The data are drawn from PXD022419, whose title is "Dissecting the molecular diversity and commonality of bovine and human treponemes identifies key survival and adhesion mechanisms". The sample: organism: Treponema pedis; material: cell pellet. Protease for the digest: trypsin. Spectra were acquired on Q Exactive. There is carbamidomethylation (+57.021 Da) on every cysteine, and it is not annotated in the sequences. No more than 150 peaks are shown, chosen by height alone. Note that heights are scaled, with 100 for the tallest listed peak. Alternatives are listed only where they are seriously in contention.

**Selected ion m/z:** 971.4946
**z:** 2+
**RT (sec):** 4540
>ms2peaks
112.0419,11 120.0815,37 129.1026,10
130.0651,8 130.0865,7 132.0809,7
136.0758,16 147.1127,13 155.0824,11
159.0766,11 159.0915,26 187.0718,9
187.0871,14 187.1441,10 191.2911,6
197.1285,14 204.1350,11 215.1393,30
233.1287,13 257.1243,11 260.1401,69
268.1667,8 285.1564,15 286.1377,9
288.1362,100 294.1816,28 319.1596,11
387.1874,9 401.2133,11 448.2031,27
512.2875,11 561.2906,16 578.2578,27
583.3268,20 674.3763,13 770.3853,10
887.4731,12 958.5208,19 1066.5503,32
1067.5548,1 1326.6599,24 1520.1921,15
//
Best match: TWLTNPYGPDTIAAFFK - 99%
Elemental formula: C94H132N20O25
Monoisotopic mass: 1940.9672 Da
Precursor error: +3.8 ppm
Intensity explained: 54%
Backbone bonds with an ion: 8 of 16
Protein match: Uncharacterized protein (TPE_1930, S6A8T8)
Location: 429-445
Observed mass: 1940.975 Da
Interpreted peaks: 120.08 (F immonium), 129.10 (y1-H2O), 130.09 (y1-NH3), 136.08 (Y immonium), 147.11 (y1), 155.08 (internal GP), 159.09 (W immonium), 260.14 (a2), 288.14 (b2), 294.18 (y2), 401.21 (b3), 512.29 (y4), 583.33 (y5), 1066.55 (y10), 1067.55 (y10 M+1), 1326.66 (y12)
Further peaks fit a co-eluting peptide: ITGEVAEWVANVLIEDGK, 2+, precursor 972.01. Ions: 204.14 (y2), 215.14 (b2), 319.16 (y3), 448.20 (y4), 561.29 (y5), 674.38 (y6), 958.52 (y9)